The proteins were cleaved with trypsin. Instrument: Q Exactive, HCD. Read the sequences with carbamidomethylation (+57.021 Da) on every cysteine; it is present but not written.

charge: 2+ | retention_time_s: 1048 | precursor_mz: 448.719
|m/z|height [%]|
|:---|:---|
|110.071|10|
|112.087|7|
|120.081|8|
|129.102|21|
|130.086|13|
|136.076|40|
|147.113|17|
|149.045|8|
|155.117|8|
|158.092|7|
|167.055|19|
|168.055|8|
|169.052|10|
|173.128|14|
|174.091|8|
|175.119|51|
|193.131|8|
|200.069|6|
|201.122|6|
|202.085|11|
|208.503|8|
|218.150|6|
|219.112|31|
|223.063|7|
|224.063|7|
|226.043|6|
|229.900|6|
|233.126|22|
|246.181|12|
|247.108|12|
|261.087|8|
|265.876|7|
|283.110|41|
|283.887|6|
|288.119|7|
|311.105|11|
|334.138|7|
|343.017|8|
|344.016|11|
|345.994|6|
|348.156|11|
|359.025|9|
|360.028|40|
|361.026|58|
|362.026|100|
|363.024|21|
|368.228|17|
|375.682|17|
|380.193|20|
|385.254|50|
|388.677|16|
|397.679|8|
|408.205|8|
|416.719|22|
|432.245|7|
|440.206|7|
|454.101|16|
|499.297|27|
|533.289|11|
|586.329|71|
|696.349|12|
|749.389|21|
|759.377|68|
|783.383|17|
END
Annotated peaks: 175.12 -> y1+ +R, 385.25 -> y3+ +PL, 499.30 -> y4+ +N, 586.33 -> y5+ +S, 749.39 -> y6+ +Y, 311.11 -> b2+ +M[Oxidation]Y, 158.09 -> y1-NH3+, 368.23 -> y3-NH3+, 247.11 -> b2-CH4SO+, 334.14 -> b3-CH4SO+, 283.11 -> a2+, 416.72 -> precursor-CH4SO++, 440.21 -> precursor-NH3++, 112.09 -> imm. R-NH3, 136.08 -> imm. Y
Candidate: M[Oxidation]YSNPLR [99%]
Monoisotopic mass: 895.4222 Da; Intensity explained: 34%; Bonds covered: 5 of 6